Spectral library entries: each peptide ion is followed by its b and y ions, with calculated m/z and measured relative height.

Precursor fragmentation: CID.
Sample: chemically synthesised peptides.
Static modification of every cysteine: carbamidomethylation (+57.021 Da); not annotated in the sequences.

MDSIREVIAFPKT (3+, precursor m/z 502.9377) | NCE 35
<pre>
173.110	9 "y3++"
247.075	133 "b2"
248.160	32 "y2"
282.163	20 "y5++"
302.150	13 "b5++"
334.107	14 "b3"
338.705	104 "y6++"
345.213	175 "y3"
366.671	21 "b6++"
388.239	15 "y7++"
416.205	330 "b7++"
447.191	78 "b4"
452.761	25 "y8++"
472.747	404 "b8++"
492.282	207 "y4"
508.266	15 "b9++"
530.811	63 "y9++"
563.319	533 "y5"
581.800	30 "b10++"
587.353	49 "y10++"
603.292	20 "b5"
630.869	519 "y11++"
676.403	290 "y6"
688.383	999 "y12++"
694.374	114 "b12++"
732.334	50 "b6"
775.471	7 "y7"
831.403	148 "b7"
904.514	8 "y8"
944.487	33 "b8"
1015.524	25 "b9"
1162.593	15 "b10"
</pre>

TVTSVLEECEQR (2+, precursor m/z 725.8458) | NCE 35
<pre>
302.171	38 "b3"
303.178	86 "y2"
389.203	30 "b4"
425.672	11 "y6++"
432.220	108 "y3"
482.214	7 "y7++"
488.271	127 "b5"
531.748	14 "y8++"
575.264	23 "y9++"
592.251	317 "y4"
601.356	133 "b6"
625.788	407 "y10++"
675.322	5 "y11++"
721.293	33 "y5"
730.398	4 "b7"
850.336	595 "y6"
859.441	99 "b8"
963.420	999 "y7"
1019.471	71 "b9"
1062.488	64 "y8"
1148.514	72 "b10"
1149.521	119 "y9"
1250.568	164 "y10"
1276.573	105 "b11"
</pre>

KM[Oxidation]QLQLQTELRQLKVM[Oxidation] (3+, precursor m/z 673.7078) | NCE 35
<pre>
197.112	15 "y3++"
253.654	9 "y4++"
259.144	31 "b4++"
265.122	86 "y2"
276.138	50 "b2"
323.173	24 "b5++"
393.217	53 "y3"
404.196	16 "b3"
443.744	28 "b7++"
452.276	246 "y7++"
494.268	26 "b8++"
506.301	44 "y4"
517.280	63 "b4"
558.790	41 "b9++"
567.321	92 "y9++"
615.332	78 "b10++"
631.350	576 "y10++"
634.359	64 "y5"
645.339	999 "b5"
687.892	148 "y11++"
693.382	36 "b11++"
751.922	268 "y12++"
757.411	41 "b12++"
758.423	73 "b6"
790.460	101 "y6"
808.464	293 "y13++"
813.953	265 "b13++"
872.493	469 "y14++"
878.001	473 "b14++"
886.482	137 "b7"
903.544	53 "y7"
927.535	188 "b15++"
946.011	843 "y15++"
987.529	11 "b8"
1032.587	25 "y8"
1116.572	50 "b9"
1133.635	34 "y9"
1229.656	7 "b10"
1261.693	13 "y10"
1374.777	3 "y11"
1385.757	6 "b11"
1502.836	3 "y12"
1626.900	1 "b13"
</pre>

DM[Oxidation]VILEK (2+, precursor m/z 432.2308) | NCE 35
<pre>
147.113	91 "y1"
263.070	449 "b2"
276.155	125 "y2"
301.200	1 "y5++"
362.138	275 "b3"
374.717	101 "y6++"
389.239	469 "y3"
475.222	153 "b4"
502.324	462 "y4"
588.306	82 "b5"
601.392	999 "y5"
717.349	133 "b6"
748.427	3 "y6"
</pre>

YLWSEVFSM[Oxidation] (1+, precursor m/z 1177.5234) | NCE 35
<pre>
400.154	88 "y3"
463.234	129 "b3"
499.222	166 "y4"
550.266	78 "b4"
628.265	77 "y5"
679.309	281 "b5"
715.297	227 "y6"
778.377	999 "b6"
901.376	345 "y7"
925.445	867 "b7"
1012.477	443 "b8"
1014.460	3 "y8"
</pre>

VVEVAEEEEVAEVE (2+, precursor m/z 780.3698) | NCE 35
<pre>
247.129	129 "y2"
328.187	46 "b3"
376.171	64 "y3"
427.255	54 "b4"
447.209	174 "y4"
498.292	68 "b5"
546.277	96 "y5"
627.335	279 "b6"
675.320	135 "y6"
756.377	189 "b7"
804.362	133 "y7"
885.420	132 "b8"
933.405	243 "y8"
1014.463	188 "b9"
1062.447	72 "y9"
1113.531	513 "b10"
1133.484	52 "y10"
1184.568	335 "b11"
1232.553	25 "y11"
1313.611	999 "b12"
1361.595	10 "y12"
1412.679	225 "b13"
</pre>

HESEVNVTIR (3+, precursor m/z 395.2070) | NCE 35
<pre>
175.119	75 "y1"
177.574	5 "b3++"
195.129	30 "y3++"
242.095	39 "b4++"
244.663	74 "y4++"
267.109	8 "b2"
288.203	250 "y2"
291.630	258 "b5++"
301.685	289 "y5++"
348.651	243 "b6++"
351.219	121 "y6++"
354.141	19 "b3"
389.251	999 "y3"
398.185	3 "b7++"
448.709	80 "b8++"
459.256	22 "y8++"
483.183	340 "b4"
488.319	316 "y4"
505.251	38 "b9++"
523.777	12 "y9++"
582.252	262 "b5"
602.362	225 "y5"
696.295	285 "b6"
701.430	5 "y6"
795.363	6 "b7"
830.473	2 "y7"
</pre>

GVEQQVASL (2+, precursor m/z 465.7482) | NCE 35
<pre>
132.102	46 "y1"
157.097	15 "b2"
219.134	130 "y2"
286.140	20 "b3"
290.171	134 "y3"
389.239	94 "y4"
414.198	70 "b4"
517.298	99 "y5"
542.257	110 "b5"
641.325	212 "b6"
645.357	29 "y6"
712.362	188 "b7"
774.399	8 "y7"
799.394	999 "b8"
873.468	1 "y8"
</pre>

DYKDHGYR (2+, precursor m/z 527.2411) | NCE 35
<pre>
175.119	29 "y1"
266.635	7 "y4++"
279.098	18 "b2"
324.148	13 "y5++"
330.143	23 "b5++"
338.182	15 "y2"
388.196	154 "y6++"
395.204	60 "y3"
407.193	52 "b3"
440.185	12 "b7++"
469.728	999 "y7++"
522.219	110 "b4"
532.263	191 "y4"
647.290	200 "y5"
659.278	52 "b5"
716.300	26 "b6"
775.385	56 "y6"
879.363	22 "b7"
</pre>

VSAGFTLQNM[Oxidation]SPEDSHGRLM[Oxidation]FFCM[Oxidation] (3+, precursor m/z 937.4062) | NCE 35
<pre>
315.166	43 "b4"
326.084	113 "y2"
462.235	170 "b5"
473.152	49 "y3"
547.235	46 "y8++"
563.282	72 "b6"
615.764	82 "y9++"
620.221	167 "y4"
659.280	226 "y10++"
676.366	234 "b7"
716.794	258 "y11++"
767.256	125 "y5"
781.315	142 "y12++"
804.425	354 "b8"
829.842	676 "y13++"
859.378	243 "b16++"
873.358	999 "y14++"
880.340	317 "y6"
887.889	137 "b17++"
918.468	173 "b9"
946.875	83 "y15++"
965.939	113 "b18++"
1003.897	888 "y16++"
1036.441	174 "y7"
1067.926	494 "y17++"
1093.463	107 "y8"
1095.999	233 "b20++"
1169.533	68 "b21++"
1230.522	106 "y9"
1248.526	368 "y20++"
1249.588	170 "b12"
1277.037	550 "y21++"
1312.555	332 "y22++"
1317.554	46 "y10"
1323.083	140 "b23++"
1378.631	44 "b13"
1493.658	87 "b14"
1561.623	9 "y12"
1580.690	25 "b15"
1658.676	19 "y13"
</pre>

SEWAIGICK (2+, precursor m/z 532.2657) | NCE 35
<pre>
217.082	258 "b2"
239.128	1 "y4++"
307.143	145 "y2"
331.189	2 "y6++"
403.161	191 "b3"
420.228	78 "y3"
424.228	478 "y7++"
474.198	301 "b4"
477.249	774 "y4"
488.750	11 "y8++"
587.282	391 "b5"
590.333	328 "y5"
644.304	72 "b6"
661.370	347 "y6"
757.388	120 "b7"
847.449	999 "y7"
917.419	78 "b8"
</pre>

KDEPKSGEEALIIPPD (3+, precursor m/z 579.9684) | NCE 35
<pre>
187.090	5 "b3++"
231.098	90 "y2"
244.129	2 "b2"
299.663	1 "b5++"
328.150	598 "y3"
343.179	1 "b6++"
373.172	11 "b3"
436.211	1 "b8++"
441.234	36 "y4"
470.225	6 "b4"
500.733	5 "b9++"
536.251	13 "b10++"
554.318	7 "y5"
592.793	8 "b11++"
598.320	4 "b5"
649.335	175 "b12++"
667.403	4 "y6"
683.367	3 "y13++"
705.877	999 "b13++"
738.440	3 "y7"
742.373	4 "b7"
747.888	8 "y14++"
754.404	181 "b14++"
802.930	8 "b15++"
805.401	4 "y15++"
867.482	1 "y8"
871.416	2 "b8"
996.525	1 "y9"
1000.458	1 "b9"
1053.546	1 "y10"
1071.495	1 "b10"
1184.579	1 "b11"
1297.663	1 "b12"
</pre>

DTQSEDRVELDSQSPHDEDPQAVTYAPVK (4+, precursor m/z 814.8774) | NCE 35
<pre>
246.181	3 "y2"
289.171	2 "y5++"
339.695	10 "y6++"
343.234	63 "y3"
345.140	5 "b3"
389.229	24 "y7++"
414.271	84 "y4"
416.675	17 "b7++"
424.747	13 "y8++"
432.173	5 "b4"
466.209	7 "b8++"
523.923	5 "y14+++"
530.731	22 "b9++"
537.303	248 "y10++"
556.274	3 "y15+++"
577.334	281 "y5"
585.285	2 "y16+++"
587.273	58 "b10++"
608.938	8 "b16+++"
644.786	44 "b11++"
656.981	12 "y18+++"
659.338	4 "y12++"
676.242	9 "b6"
678.382	687 "y6"
688.302	49 "b12++"
690.294	7 "b18+++"
695.324	5 "y19+++"
716.851	24 "y13++"
728.637	19 "b19+++"
733.018	16 "y20+++"
752.332	86 "b13++"
760.988	118 "b20+++"
777.451	420 "y7"
795.848	52 "b14++"
803.674	226 "b21+++"
827.353	846 "b22+++"
832.343	22 "b7"
833.907	34 "y15++"
844.374	7 "b15++"
848.488	229 "y8"
861.089	474 "y23+++"
877.423	54 "y16++"
894.058	605 "b24+++"
899.431	21 "y24+++"
912.903	10 "b16++"
931.412	19 "b8"
941.453	35 "y17++"
942.446	262 "y25+++"
948.413	39 "b25+++"
971.456	32 "y26+++"
972.092	245 "b26+++"
976.546	24 "y9"
984.969	35 "y18++"
1034.938	79 "b18++"
1042.482	81 "y19++"
1060.454	56 "b9"
1073.599	17 "y10"
1092.452	999 "b19++"
1099.024	48 "y20++"
1140.978	60 "b20++"
1163.545	9 "y21++"
1173.538	22 "b10"
1188.626	2 "y11"
1205.007	223 "b21++"
1240.526	332 "b22++"
1288.565	25 "b11"
1290.060	32 "b23++"
1317.668	1 "y12"
1340.584	3 "b24++"
1348.644	1 "y24++"
1375.597	5 "b12"
1413.165	1 "y25++"
1432.695	6 "y13"
1457.634	7 "b26++"
1503.656	8 "b13"
1590.688	4 "b14"
</pre>